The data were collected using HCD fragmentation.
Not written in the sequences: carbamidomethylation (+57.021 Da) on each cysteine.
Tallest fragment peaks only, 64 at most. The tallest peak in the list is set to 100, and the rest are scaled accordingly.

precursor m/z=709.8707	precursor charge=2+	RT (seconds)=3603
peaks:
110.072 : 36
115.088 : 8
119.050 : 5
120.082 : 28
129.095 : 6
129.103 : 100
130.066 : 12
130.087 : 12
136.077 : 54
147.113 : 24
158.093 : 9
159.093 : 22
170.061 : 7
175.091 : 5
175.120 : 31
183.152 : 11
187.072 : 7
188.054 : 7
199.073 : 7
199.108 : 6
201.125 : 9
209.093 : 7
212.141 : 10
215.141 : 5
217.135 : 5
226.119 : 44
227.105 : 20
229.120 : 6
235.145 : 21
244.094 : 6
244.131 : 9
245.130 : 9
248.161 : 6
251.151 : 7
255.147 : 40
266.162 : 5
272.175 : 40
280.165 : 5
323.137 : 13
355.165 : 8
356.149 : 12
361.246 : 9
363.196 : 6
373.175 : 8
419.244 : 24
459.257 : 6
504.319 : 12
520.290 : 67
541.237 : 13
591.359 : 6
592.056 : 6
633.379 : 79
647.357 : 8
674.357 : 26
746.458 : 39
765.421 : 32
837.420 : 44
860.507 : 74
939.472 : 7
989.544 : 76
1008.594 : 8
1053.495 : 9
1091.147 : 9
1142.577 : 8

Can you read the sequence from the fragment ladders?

Taking the precursor at m/z 709.8707 with its charge of 2+, we get a neutral mass of 1417.727 Da.

In the y series, reading runs from the C-terminus and begins at water plus a proton (19.018):
y1 175.120: +156.102 = R
y2 272.175: +97.055 = P
y3 419.244: +147.069 = F
y4 520.290: +101.046 = T
y5 633.379: +113.089 = L/I
y6 746.458: +113.079 = L/I
y7 860.507: +114.049 = N
y8 989.544: +129.037 = E
MH+ minus the last y ion: 429.19 = a gap that this step does not resolve

Combined: [429.19]ENLLTFPR. These steps give only the mass of each gap. Any L could be I.

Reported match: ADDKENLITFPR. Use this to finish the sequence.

429.19 = ADDK (calculated 429.186)
The whole peptide comes to 1417.720 Da, against 1417.727 measured.

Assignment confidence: 99%
Assigned peaks:
  175.120 y1
  272.175 y2
  419.244 y3
  520.290 y4
  633.379 y5
  746.458 y6
  860.507 y7
  989.544 y8
  674.357 y11 2+
  187.072 b2
  158.093 y1-NH3
  255.147 y2-NH3
  541.237 b5-H2O
  215.141 int IT
  217.135 int FP-CO
  244.094 int EN
  244.131 int DK
  245.130 int FP
  355.165 int DKE-H2O
  373.175 int DKE
  120.082 imm(F)